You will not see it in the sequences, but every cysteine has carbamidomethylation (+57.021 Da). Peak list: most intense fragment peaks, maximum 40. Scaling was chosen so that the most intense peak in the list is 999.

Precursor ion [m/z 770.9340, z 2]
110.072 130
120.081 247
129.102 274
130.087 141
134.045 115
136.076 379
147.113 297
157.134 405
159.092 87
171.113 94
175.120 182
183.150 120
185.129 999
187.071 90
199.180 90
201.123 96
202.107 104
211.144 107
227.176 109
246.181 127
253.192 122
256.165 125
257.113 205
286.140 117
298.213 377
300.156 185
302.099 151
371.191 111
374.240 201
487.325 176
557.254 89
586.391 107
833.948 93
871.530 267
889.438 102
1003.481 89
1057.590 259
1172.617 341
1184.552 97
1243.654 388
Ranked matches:
1. IAIADGEVGEVIQVK - confident
Modifications: none; Elemental formula: C68H117N17O23; Theoretical neutral mass: 1539.8508 Da; Share of listed intensity explained: 66%; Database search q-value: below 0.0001; Protein match: Myo-inositol dehydrogenase myo-inositol dehydrogenase (Esi_0297_0006, D7FVN4); Residues: 217-231; Neutral mass: 1539.853 Da; Order taken from the database: I1-A2, G6-E7, V8-E10
Assignments:
110.072 130 ?
120.081 247 ?
129.102 274 y1-H2O
130.087 141 y1-NH3
134.045 115 ?
136.076 379 ?
147.113 297 y1
157.134 405 a2
159.092 87 ?
171.113 94 ?
175.120 182 ?
183.150 120 ?
185.129 999 b2
187.071 90 int. AD
199.180 90 ?
201.123 96 ?
202.107 104 ?
211.144 107 ?
227.176 109 ?
246.181 127 y2
253.192 122 ?
256.165 125 int. AIA
257.113 205 ?
286.140 117 int. GEV
298.213 377 b3
300.156 185 int. IAD
302.099 151 int. DGE
371.191 111 int. AIAD
374.240 201 y3
487.325 176 y4
557.254 89 ?
586.391 107 y5
833.948 93 ?
871.530 267 y8
889.438 102 ?
1003.481 89 ?
1057.590 259 y10
1172.617 341 y11
1184.552 97 ?
1243.654 388 y12

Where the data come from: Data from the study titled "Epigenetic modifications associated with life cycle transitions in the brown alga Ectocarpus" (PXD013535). The sample is from Ectocarpus siliculosus. The digest was prepared with trypsin. Instrument: Q Exactive HF-X; fragmentation: HCD.